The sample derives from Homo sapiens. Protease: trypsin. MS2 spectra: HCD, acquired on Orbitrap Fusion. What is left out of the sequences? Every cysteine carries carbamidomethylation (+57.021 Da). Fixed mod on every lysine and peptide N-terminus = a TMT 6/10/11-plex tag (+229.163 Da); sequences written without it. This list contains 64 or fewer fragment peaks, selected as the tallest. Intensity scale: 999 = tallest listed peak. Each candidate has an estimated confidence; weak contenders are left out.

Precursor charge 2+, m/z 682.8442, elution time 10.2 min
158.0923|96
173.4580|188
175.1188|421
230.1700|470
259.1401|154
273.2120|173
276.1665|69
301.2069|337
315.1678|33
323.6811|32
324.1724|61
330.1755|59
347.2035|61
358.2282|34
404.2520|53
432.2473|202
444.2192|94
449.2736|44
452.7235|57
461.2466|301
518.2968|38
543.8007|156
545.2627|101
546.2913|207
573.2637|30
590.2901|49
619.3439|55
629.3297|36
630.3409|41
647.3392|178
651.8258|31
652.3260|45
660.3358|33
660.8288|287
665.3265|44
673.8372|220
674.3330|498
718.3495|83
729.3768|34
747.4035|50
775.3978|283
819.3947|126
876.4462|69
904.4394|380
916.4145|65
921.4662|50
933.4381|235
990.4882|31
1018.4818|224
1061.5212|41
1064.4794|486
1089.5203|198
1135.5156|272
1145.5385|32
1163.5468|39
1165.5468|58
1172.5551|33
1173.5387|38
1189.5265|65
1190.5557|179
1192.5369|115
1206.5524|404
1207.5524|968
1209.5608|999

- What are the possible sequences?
  AMNTQENATR
Certainty: very strong

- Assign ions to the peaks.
  y1-NH3 158.0923
y1 175.1188
whole tag 230.1700
y2-NH3 259.1401
a1 273.2120
y2 276.1665
b1 301.2069
y3-NH3 330.1755
y3 347.2035
a2 404.2520
b2 432.2473
y4-NH3 444.2192
y4 461.2466
a3 518.2968
b3 546.2913
y5-NH3 573.2637
y5 590.2901
a4 619.3439
b4-H2O 629.3297
b4 647.3392
precursor-H2O^2 673.8372
precursor-NH3^2 674.3330
y6 718.3495
a5 747.4035
b5 775.3978
y7 819.3947
a6 876.4462
b6 904.4394
y8-NH3 916.4145
y8 933.4381
a7 990.4882
b7 1018.4818
a8 1061.5212
y9 1064.4794
b8 1089.5203
b9-H2O 1172.5551
b9-NH3 1173.5387

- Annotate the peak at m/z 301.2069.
  m/z 301.2069 is due to b1, that is, the first residue (A), charge 1+.